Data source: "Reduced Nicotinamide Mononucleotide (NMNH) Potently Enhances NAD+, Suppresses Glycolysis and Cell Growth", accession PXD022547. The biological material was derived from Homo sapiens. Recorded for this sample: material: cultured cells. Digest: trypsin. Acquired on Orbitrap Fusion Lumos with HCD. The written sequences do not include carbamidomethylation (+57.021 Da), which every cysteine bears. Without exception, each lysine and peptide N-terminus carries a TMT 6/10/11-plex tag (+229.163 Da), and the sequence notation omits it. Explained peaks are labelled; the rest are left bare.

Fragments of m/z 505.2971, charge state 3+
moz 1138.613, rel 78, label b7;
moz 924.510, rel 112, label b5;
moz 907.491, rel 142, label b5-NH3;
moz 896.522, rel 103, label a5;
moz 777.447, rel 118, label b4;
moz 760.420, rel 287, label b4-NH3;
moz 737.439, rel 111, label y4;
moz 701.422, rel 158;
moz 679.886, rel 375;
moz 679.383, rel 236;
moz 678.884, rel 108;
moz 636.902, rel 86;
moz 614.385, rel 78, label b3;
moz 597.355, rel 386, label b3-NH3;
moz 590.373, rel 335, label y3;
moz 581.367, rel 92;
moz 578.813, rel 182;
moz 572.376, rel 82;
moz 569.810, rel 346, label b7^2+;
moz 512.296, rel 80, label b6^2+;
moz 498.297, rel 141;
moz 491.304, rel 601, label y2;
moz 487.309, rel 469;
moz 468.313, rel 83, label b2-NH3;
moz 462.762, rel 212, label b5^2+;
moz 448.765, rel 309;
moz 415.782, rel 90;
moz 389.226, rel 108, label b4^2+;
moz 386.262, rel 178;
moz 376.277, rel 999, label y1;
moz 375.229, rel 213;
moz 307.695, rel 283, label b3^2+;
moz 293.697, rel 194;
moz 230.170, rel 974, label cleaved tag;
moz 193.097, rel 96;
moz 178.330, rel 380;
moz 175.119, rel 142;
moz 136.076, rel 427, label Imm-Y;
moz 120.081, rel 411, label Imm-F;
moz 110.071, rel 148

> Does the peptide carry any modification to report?
No reportable modification.

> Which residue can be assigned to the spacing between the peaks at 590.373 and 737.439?
The spacing comes out at 147.066. That corresponds to phenylalanine (F), residue mass 147.068.

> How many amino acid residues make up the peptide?
The peptide is 8 residues long.

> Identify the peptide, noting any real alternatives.
RVEYFVDK 99%

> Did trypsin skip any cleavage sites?
Missed cleavage count: 1; located after R1.

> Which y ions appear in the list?
y1, y2, y3 and y4.

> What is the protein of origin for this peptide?
RCC1 domain-containing protein 1 (RCCD1, A6NED2), residues 345 to 352.

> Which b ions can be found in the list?
b3, b4, b5, b6 and b7.